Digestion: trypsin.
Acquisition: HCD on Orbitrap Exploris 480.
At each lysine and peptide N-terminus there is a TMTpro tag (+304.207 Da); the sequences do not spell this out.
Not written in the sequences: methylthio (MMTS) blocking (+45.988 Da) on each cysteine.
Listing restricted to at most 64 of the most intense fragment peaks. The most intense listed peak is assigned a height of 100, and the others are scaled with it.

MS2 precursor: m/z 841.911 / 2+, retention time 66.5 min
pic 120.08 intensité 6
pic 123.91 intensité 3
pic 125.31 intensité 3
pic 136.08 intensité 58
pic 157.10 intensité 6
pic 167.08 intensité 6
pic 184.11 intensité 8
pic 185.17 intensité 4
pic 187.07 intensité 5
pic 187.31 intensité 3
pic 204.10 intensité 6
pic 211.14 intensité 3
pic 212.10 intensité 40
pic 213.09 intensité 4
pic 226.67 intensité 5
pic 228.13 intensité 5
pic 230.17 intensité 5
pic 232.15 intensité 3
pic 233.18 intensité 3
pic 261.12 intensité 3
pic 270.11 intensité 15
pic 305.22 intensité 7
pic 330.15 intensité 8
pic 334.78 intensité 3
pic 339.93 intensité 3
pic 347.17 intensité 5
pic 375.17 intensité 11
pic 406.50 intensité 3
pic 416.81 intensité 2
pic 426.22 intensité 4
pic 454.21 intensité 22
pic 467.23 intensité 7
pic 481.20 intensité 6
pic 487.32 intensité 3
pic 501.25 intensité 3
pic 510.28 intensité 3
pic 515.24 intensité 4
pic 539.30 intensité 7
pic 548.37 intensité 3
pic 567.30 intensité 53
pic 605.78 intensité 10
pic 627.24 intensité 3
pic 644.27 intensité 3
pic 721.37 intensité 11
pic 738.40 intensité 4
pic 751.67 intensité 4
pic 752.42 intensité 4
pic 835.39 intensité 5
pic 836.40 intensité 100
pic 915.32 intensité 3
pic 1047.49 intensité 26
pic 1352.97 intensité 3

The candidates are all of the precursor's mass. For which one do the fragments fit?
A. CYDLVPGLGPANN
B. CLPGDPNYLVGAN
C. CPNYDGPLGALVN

B, that is, CLPGDPNYLVGAN. Looking at matched b and y ions, we get 1 for A, 7 for B and 1 for C.

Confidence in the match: confident, 99%
Annotated peaks: y2 204.10, y3 261.12, b1 454.21, b2 567.30, b4 721.37, b5 836.40, b7 1047.49, y2-NH3 187.07, a1 426.22, a2 539.30, internal VG 157.10, internal PN-CO 184.11, internal LP 211.14, internal PN 212.10, internal DP 213.09, internal VGA 228.13, internal PGD 270.11, internal PNY 375.17, internal PGDPN 481.20, internal PGDPNY 644.27, Imm-Y 136.08, tag ion 305.22